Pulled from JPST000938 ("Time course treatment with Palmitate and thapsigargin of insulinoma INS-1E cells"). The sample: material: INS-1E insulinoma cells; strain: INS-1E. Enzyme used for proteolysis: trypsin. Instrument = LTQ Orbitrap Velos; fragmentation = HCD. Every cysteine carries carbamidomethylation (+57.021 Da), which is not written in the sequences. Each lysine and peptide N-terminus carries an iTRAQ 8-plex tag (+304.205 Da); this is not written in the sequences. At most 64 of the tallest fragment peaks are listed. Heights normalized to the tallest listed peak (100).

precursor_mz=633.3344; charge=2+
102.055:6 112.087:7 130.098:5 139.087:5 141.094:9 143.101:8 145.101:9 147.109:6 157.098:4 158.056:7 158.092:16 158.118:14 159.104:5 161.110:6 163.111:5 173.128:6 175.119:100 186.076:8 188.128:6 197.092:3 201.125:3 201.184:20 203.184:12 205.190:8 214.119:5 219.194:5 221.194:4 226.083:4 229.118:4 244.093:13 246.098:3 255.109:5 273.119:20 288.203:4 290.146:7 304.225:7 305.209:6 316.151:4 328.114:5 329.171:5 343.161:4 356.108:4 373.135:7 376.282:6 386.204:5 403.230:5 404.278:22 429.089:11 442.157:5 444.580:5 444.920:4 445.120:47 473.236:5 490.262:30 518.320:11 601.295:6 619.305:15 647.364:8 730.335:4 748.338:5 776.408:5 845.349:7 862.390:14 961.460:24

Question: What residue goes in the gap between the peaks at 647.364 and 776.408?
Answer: Observed 129.044, residue mass 129.043, matched to glutamate (E).

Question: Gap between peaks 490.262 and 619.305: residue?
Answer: The gap is 129.043, which matches glutamate (E), residue mass 129.043.

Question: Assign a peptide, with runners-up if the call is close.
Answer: VNEESLDR
Certainty: 0.99

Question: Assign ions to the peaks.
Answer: 102.06 = immonium E; 112.09 = immonium R-NH3; 158.09 = y(1)-NH3; 173.13 = int. SL-CO; 175.12 = y(1); 201.13 = int. SL; 226.08 = int. NE-H2O; 229.12 = int. LD; 244.09 = int. NE; 273.12 = y(2)-NH3; 290.15 = y(2); 305.21 = whole tag; 316.15 = int. SLD; 373.14 = int. NEE; 376.28 = a(1); 386.20 = y(3)-NH3; 403.23 = y(3); 404.28 = b(1); 473.24 = y(4)-NH3; 490.26 = y(4); 518.32 = b(2); 601.30 = y(5)-H2O; 619.31 = y(5); 647.36 = b(3); 730.34 = y(6)-H2O; 776.41 = b(4); 862.39 = y(7)

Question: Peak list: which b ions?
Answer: b1, b2, b3 and b4.

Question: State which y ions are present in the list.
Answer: y1, y2, y3, y4, y5 and y7.

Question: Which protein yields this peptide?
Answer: Abraxas 2, BRISC complex subunit (Abraxas2, D4A415, Rattus norvegicus), residues 84 to 91; the same sequence is also encoded elsewhere (other genes: 1).

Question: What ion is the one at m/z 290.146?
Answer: That's y(2) at m/z 290.146, in other words the last 2 residues (DR), charge 1+.